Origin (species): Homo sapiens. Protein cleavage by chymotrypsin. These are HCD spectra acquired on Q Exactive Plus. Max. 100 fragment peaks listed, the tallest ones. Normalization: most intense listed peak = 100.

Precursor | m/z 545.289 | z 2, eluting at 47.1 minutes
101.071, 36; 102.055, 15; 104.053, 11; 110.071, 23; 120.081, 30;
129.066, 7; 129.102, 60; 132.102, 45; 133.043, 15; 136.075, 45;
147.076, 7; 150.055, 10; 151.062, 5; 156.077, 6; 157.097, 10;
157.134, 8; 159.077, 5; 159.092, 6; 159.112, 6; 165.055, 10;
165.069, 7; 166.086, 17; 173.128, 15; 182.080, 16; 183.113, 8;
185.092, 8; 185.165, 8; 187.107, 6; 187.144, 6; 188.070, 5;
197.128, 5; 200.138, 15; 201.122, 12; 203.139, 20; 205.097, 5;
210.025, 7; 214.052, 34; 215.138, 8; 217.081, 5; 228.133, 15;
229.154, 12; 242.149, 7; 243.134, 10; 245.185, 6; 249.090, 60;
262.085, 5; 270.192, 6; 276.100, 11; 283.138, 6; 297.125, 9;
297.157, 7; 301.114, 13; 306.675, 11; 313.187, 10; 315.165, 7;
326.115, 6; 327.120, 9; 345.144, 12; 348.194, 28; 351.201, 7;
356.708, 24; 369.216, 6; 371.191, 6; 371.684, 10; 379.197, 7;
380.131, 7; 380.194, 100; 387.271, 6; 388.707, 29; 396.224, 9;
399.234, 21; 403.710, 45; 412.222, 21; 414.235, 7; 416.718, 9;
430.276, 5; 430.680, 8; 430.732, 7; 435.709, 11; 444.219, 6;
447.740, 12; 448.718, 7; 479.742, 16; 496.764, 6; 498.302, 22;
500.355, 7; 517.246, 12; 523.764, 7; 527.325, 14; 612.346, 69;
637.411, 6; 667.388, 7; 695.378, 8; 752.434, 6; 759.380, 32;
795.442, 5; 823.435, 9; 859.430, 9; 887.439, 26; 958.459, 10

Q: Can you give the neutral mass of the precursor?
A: The neutral mass is 1088.563 Da, from (m/z − 1.00728) × 2.

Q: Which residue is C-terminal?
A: L/I = leucine or isoleucine.

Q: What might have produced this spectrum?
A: RLEVNM(+15.99)QAL - 99%

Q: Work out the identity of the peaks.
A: 132.102: y1, 203.139: y2, 270.192: b2, 399.234: b3, 498.302: b4, 612.346: b5, 306.675: b5^2, 759.380: b6, 380.194: b6^2, 887.439: b7, 444.219: b7^2, 479.742: b8^2, 313.187: y3-H2O, 414.235: y4-CH4SO, 695.378: b6-CH4SO, 371.191: b6-H2O^2, 371.684: b6-NH3^2, 823.435: b7-CH4SO, 435.709: b7-NH3^2, 101.071: immonium Q, 102.055: immonium E, 104.053: immonium M

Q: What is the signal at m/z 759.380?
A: Ion: b6. m/z: 759.380. Corresponds to the first 6 residues (RLEVNM), charge 1+.

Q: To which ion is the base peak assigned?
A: Peak m/z 380.194 -> b6^2: the first 6 residues (RLEVNM), charge 2+.

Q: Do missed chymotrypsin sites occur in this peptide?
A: 1 skipped, after L2.

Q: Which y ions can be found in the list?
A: y1 and y2.